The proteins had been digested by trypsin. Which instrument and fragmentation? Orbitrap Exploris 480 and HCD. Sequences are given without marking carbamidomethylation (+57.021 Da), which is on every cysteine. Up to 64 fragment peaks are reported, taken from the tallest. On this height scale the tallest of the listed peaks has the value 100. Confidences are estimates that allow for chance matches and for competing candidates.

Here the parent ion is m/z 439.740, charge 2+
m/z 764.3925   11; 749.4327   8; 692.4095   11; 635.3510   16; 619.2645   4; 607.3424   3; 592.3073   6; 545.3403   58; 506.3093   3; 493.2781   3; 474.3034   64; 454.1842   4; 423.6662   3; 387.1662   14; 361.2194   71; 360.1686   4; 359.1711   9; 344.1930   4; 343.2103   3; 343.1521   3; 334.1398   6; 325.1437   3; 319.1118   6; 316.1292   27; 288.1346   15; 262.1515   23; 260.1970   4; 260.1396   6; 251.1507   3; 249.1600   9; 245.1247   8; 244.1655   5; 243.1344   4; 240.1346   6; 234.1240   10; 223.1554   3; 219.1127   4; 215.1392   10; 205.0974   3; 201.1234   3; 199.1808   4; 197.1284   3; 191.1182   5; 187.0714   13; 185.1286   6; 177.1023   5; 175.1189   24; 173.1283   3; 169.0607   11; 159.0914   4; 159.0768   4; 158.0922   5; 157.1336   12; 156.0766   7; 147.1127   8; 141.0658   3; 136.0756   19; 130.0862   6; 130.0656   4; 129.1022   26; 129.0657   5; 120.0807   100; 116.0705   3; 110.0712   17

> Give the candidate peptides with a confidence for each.
EGFAIVSR
Probability: 0.99
Other possibilities: n/a

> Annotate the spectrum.
175.1189 is y_1, 262.1515 is y_2, 361.2194 is y_3, 474.3034 is y_4, 545.3403 is y_5, 692.4095 is y_6, 749.4327 is y_7, 187.0714 is b_2, 334.1398 is b_3, 158.0922 is y_1-NH3, 245.1247 is y_2-NH3, 343.2103 is y_3-H2O, 344.1930 is y_3-NH3, 169.0607 is b_2-H2O, 316.1292 is b_3-H2O, 387.1662 is b_4-H2O, 159.0768 is a_2, 157.1336 is int AI-CO, 177.1023 is int GF-CO, 185.1286 is int AI, 191.1182 is int FA-CO, 205.0974 is int GF, 219.1127 is int FA, 120.0807 is imm F

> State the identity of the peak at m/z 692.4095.
The m/z 692.4095 peak is y_6, meaning the last 6 residues (FAIVSR), charge 1+.

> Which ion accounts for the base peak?
Identity of m/z 120.0807: imm F - the immonium ion of phenylalanine.

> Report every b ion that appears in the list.
b2 and b3.

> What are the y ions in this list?
y1, y2, y3, y4, y5, y6 and y7.